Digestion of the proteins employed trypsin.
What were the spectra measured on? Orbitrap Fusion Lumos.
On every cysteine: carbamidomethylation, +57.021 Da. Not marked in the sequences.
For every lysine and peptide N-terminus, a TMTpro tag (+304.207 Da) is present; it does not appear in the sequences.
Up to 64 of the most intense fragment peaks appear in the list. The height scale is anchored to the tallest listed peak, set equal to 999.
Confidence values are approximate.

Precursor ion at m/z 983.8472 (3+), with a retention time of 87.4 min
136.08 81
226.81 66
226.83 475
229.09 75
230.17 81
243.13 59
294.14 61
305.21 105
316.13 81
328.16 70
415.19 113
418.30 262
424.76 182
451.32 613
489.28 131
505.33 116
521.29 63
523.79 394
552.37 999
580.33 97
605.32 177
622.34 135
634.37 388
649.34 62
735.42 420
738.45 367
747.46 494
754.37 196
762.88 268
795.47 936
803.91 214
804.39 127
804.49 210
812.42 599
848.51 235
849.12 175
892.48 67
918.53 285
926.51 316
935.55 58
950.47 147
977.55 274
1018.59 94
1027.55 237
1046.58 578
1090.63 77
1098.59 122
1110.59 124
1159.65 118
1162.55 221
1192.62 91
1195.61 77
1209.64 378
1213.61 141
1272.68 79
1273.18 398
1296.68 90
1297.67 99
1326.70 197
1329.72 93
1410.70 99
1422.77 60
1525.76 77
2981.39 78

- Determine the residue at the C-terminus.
  K, lysine.

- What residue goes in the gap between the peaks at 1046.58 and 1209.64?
  The step is 163.06; tyrosine (Y) has residue mass 163.06 and matches it.

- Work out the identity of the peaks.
  451.32 is y1 | 552.37 is y2 | 738.45 is y3 | 795.47 is y4 | 926.51 is y5 | 1027.55 is y6 | 1098.59 is y7 | 1213.61 is y8 | 1326.70 is y9 | 418.30 is b1 | 505.33 is b2 | 634.37 is b3 | 747.46 is b4 | 918.53 is b6 | 1046.58 is b7 | 1209.64 is b8 | 1296.68 is b9 | 1410.70 is b10 | 1195.61 is y8-H2O | 1192.62 is b8-NH3 | 1018.59 is a7 | 229.09 is int(NN) | 243.13 is int(EL) | 316.13 is int(SNN) | 328.16 is int(NNV) | 415.19 is int(SNNV) | 136.08 is immonium Y | 305.21 is intact tag

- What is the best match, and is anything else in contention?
  LSELGNQYSNNVLDATMGWTK (very high)

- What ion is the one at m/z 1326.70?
  The peak at m/z 1326.70 belongs to y9, i.e. the last 9 residues (LDATMGWTK), charge 1+.

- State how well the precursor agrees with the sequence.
  The calculated m/z comes out at 983.8472, for an error of 0.0 ppm.

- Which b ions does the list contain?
  b1, b2, b3, b4, b6, b7, b8, b9 and b10.

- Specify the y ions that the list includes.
  y1, y2, y3, y4, y5, y6, y7, y8 and y9.